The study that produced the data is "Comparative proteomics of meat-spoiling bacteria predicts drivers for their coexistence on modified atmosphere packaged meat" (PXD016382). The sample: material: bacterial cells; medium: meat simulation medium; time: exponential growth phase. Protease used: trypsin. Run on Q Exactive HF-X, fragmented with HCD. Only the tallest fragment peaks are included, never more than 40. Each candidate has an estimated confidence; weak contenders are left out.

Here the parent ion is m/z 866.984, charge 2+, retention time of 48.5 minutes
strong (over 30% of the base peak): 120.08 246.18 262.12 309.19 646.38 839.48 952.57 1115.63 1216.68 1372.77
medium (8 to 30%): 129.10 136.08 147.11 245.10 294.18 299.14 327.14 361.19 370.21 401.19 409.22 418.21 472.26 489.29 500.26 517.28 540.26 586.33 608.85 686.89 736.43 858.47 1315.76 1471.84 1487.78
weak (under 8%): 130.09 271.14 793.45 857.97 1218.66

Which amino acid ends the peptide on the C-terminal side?
Lysine [K].

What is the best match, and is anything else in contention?
FNVGVTYLPRPQDVK
Confidence: 0.99
Lower-ranked matches: none found

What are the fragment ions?
b2 at 262.12, y7 at 839.48, y10 at 1216.68, imm. F at 120.08, y12 at 1372.77, y2 at 246.18, y9 at 1115.63, y8 at 952.57, y13++ at 736.43, b4 at 418.21, b13 at 1487.78, y1 at 147.11, y1-H2O at 129.10, y12++ at 686.89, y11 at 1315.76, b5 at 517.28, b3 at 361.19, precursor-NH3++ at 858.47, a5 at 489.29, y13 at 1471.84, b4-NH3 at 401.19, b5-NH3 at 500.26, y10++ at 608.85, imm. Y at 136.08, b2-NH3 at 245.10, y5 at 586.33, int(NVGV) at 370.21, precursor-H2O++ at 857.97, y14++ at 793.45, y1-NH3 at 130.09, int(NVG) at 271.14

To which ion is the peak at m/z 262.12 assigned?
The m/z 262.12 peak is b2, meaning the first 2 residues (FN), charge 1+.

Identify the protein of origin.
ABC transporter substrate-binding protein (KII88_04895, A0AB35FZ04, Leuconostoc gelidum), residues 290 to 304; number of other genes with the same peptide: 2.

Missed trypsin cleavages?
Zero missed sites.

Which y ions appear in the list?
y1, y2, y5, y7, y8, y9, y10, y11, y12, y13 and y14.